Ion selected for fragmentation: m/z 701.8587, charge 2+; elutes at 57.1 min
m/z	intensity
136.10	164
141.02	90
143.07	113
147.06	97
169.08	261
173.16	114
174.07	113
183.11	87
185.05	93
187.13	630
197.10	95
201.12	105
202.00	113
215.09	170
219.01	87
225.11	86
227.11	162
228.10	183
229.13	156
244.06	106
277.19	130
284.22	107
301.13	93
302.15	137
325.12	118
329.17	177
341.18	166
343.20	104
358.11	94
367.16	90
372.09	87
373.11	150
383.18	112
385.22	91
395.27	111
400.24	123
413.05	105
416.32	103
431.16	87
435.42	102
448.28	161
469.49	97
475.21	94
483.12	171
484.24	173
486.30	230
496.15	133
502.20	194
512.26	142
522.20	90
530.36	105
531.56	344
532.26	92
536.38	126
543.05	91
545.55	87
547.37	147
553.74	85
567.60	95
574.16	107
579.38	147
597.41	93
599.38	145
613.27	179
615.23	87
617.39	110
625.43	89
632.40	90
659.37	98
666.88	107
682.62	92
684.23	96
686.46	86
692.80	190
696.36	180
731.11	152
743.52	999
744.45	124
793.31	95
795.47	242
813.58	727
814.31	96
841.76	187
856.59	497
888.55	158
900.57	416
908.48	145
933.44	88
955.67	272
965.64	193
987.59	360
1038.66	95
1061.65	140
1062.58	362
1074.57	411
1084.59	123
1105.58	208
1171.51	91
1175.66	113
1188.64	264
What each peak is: 187.13 a2, 197.10 b2-H2O, 215.09 b2, 284.22 y2-H2O, 301.13 a3, 302.15 y2, 329.17 b3, 373.11 y3, 416.32 b4, 475.21 a5, 486.30 y4, 599.38 y5-H2O, 617.39 y5, 692.80 prec-H2O++, 813.58 y7, 900.57 y8, 987.59 y9, 1074.57 y10, 1188.64 y11
Rank 1: DVNSSSPVMLAFK[Label:13C(6)15N(2)] - high
Modifications: a heavy SILAC label on K13
Formula: C55[13C]6H99N13[15N]2O20S
Error: -1.8 ppm
Share of listed intensity explained: 28%
Protein match: Translin-associated protein X (TSNAX, Q99598)
Order not fixed by the main ion series: D1-V2, P7-V8, F12-K13

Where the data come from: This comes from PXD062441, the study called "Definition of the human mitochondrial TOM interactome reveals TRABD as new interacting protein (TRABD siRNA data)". The sample originates from Homo sapiens. Conditions of this sample: strain: HEK293 Flp-In T-REx; material: whole cell lysate; medium: SILAC DMEM high glucose with 10% dialyzed FBS; time: 72 h after siRNA transfection; silac mix: TRABD siRNA versus non-targeting siRNA. Enzyme used for proteolysis: trypsin. Instrument: Orbitrap Ascend; fragmentation: HCD. MS2 resolution: low (0.5 m/z tolerance).